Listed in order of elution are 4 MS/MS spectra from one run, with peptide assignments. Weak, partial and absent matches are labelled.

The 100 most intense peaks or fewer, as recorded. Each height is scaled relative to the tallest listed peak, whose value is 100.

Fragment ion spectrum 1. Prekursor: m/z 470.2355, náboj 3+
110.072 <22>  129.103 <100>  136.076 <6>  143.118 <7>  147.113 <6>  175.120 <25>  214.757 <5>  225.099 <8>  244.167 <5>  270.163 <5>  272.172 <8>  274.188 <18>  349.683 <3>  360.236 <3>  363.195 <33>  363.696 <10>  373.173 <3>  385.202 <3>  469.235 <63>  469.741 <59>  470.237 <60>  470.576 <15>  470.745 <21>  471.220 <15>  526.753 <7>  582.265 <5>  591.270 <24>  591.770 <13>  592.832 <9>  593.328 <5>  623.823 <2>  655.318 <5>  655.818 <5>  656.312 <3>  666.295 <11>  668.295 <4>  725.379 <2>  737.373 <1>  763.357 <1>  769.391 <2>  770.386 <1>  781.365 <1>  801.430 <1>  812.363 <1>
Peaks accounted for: 175.120: y1 +R; 270.163: y4++ +HAR; 725.379: y6 +GE; 363.195: y6++; 526.753: y9++ +DPD; 591.270: y10++ +E; 655.318: y11++ +K; 582.265: y10-H2O++; 470.237: p+++; 373.173: int. KED; 110.072: imm(H); 363.696: y6++ 13C; 470.576: p+++ 13C; 591.770: y10++ 13C; 655.818: y11++ 13C
ID: VKEDPDGEHARR
Certainty: fairly high

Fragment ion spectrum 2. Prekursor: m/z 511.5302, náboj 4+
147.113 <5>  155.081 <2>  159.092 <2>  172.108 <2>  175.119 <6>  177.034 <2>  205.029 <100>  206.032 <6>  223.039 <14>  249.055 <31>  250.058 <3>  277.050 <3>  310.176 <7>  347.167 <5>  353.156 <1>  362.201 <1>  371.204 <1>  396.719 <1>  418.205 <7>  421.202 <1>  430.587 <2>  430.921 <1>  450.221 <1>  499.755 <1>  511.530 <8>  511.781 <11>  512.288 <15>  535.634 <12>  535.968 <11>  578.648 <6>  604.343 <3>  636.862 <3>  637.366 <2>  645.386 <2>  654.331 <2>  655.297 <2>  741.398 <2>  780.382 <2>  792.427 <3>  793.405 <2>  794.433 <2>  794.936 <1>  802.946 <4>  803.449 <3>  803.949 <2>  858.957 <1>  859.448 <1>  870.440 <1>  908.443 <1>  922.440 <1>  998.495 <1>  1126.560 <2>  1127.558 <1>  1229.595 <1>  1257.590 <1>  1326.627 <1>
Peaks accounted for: 147.113: y1 +K; 310.176: y2 +Y; 655.297: y5 +TDE; 430.587: b11+++; 802.946: b14++ +VTD; 535.634: b14+++; 578.648: b15+++ +E; 636.862: b11-NH3++; 794.433: b14-NH3++; 858.957: b15-NH3++; 511.530: p++++; 430.921: b11+++ 13C; 511.781: p++++ 13C; 535.968: b14+++ 13C; 637.366: b11-NH3++ 13C; 794.936: b14-NH3++ 13C; 803.449: b14++ 13C; 803.949: b14++ 13C2
ID: IRRSPSRPLPEVTDEYK
Certainty: medium
Further peaks fit a co-eluting peptide: SQHQASSSSHDLSGSWEHTSLQR (5+), giving 175.119: y1; 353.156: b3; 604.343: y5; 741.398: y6; 870.440: y7

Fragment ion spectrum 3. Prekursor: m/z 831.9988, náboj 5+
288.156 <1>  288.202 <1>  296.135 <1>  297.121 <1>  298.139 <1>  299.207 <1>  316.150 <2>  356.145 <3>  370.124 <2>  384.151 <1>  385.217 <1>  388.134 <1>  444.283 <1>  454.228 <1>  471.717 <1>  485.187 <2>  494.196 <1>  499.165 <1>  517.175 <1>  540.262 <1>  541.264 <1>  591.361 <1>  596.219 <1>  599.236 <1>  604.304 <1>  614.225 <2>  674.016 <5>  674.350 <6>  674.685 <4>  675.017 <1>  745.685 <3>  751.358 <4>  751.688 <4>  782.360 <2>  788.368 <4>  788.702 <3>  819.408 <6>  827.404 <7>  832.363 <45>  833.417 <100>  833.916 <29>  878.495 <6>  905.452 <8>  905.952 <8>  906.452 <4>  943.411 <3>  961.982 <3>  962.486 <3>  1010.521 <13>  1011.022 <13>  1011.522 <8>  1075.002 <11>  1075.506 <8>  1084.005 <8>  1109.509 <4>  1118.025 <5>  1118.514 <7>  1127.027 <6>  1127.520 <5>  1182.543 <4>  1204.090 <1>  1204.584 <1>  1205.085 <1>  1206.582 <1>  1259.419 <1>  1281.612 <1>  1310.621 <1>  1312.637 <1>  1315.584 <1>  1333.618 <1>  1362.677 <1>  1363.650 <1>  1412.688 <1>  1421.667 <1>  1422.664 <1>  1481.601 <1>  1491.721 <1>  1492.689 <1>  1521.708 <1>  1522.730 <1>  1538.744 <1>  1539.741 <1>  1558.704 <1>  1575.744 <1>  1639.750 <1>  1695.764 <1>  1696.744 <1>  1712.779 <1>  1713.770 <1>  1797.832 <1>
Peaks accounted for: 827.404: y14++; 905.452: y16++ +GV; 961.982: y17++ +I; 1010.521: y18++ +P; 674.016: y18+++; 1204.090: y21++ +EEE; 1639.750: y28++; 288.156: b3 +STV; 878.495: b8; 1362.677: b12; 1491.721: b13 +E; 604.304: y10-H2O++; 1521.708: b27-H2O++; 356.145: int. PEE; 370.124: int. EEE-H2O; 388.134: int. EEE; 444.283: int. KTTI; 485.187: int. PEEE; 517.175: int. EEEE; 674.350: y18+++ 13C; 674.685: y18+++ 13C2; 675.017: y18+++ 13C3; 905.952: y16++ 13C; 906.452: y16++ 13C2; 962.486: y17++ 13C; 1011.022: y18++ 13C; 1011.522: y18++ 13C2; 1204.584: y21++ 13C; 1205.085: y21++ 13C2
ID: STVFKTTIPEEEEEEEEEPIGVAVEEERFHQQGAPR
Certainty: fairly high

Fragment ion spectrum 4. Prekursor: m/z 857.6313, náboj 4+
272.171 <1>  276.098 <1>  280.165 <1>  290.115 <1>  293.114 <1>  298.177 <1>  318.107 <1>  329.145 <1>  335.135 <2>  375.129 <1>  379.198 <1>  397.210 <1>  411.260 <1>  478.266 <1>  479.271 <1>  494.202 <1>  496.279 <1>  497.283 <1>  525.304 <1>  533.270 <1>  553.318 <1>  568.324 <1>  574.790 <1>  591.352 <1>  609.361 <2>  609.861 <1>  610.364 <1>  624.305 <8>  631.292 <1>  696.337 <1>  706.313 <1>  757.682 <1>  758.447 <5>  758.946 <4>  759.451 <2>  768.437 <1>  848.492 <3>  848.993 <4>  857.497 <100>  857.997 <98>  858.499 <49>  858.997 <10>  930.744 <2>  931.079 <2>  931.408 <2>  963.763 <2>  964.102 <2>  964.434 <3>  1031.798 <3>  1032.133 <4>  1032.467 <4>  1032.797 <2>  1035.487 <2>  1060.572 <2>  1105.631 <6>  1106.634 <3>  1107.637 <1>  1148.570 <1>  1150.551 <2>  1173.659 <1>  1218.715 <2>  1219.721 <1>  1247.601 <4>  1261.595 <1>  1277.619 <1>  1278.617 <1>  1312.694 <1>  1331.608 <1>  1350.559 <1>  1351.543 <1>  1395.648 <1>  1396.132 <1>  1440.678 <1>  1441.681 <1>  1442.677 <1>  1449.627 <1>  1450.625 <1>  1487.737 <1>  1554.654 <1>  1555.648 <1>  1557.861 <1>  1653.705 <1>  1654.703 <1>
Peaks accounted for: 706.313: y6; 1035.487: y9 +NSK; 1148.570: y10 +L; 574.790: y10++; 1277.619: y11 +E; 1440.678: y12 +Y; 930.744: y24+++; 963.763: y25+++ +V; 1031.798: y27+++ +GF; 335.135: b3 +NGY; 318.107: b3-NH3; 375.129: b4-NH3; 931.079: y24+++ 13C; 931.408: y24+++ 13C2; 964.102: y25+++ 13C; 964.434: y25+++ 13C2; 1032.133: y27+++ 13C; 1032.467: y27+++ 13C2; 1032.797: y27+++ 13C3; 1278.617: y11 13C; 1441.681: y12 13C; 1442.677: y12 13C2
ID: NGYGFVEFEDSRDADDAVYELNSKELCGER
Certainty: fairly high

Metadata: The material is from Mus musculus. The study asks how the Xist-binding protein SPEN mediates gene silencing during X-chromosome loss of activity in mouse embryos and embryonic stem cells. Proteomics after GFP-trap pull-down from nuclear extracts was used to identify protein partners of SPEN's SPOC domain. Experimental condition: material: nuclear extract; extract: GFP-trap immunoprecipitate. Proteins were proteolysed with trypsin. Spectra were acquired by HCD fragmentation; the instrument was Q Exactive HF-X.